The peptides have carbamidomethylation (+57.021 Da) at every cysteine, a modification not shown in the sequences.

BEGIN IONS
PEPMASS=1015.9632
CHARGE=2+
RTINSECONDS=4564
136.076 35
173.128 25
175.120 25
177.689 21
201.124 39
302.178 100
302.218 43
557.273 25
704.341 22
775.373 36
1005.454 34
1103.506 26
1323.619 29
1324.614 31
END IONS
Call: SLASYADGYVNDAFGTSHR
Estimated probability: 90%
Competing matches: nothing close
Modified residues: none
Calculated mass: 2029.9130 Da
Precursor mass error: -0.6 ppm
Matched intensity: 60%
Protein match: Phosphoglycerate kinase (PHATRDRAFT_51125, B7G6H0)
Protein positions: 162-180
Measured neutral mass: 2029.912 Da
Order not shown by the fragments: S1-L2, A3-D7, G8-Y9, V10-D12, G15-H18
Annotated peaks: 136.076 (imm. Y); 173.128 (a2+); 175.120 (y1+); 201.124 (b2+); 557.273 (y5+); 704.341 (y6+); 775.373 (y7+); 1103.506 (y10+); 1323.619 (y12+); 1324.614 (y12+ iso1)

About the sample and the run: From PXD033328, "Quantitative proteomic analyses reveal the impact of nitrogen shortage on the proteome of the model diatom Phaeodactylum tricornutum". Sample: Phaeodactylum tricornutum. 20 µg protein stacked in NuPAGE gel, in-gel trypsin digestion, tip-based strong cation exchange into 4 fractions, C18 desalting; nanoLC (Reprosil C18, 140 min gradient) on Q Exactive HF, data-dependent MS/MS. Conditions of this sample: strain: Pt1 CCMP2561; material: cells; time: 7 days. Protease: trypsin. Mass spectrometer: Q Exactive HF. Fragmentation method: HCD.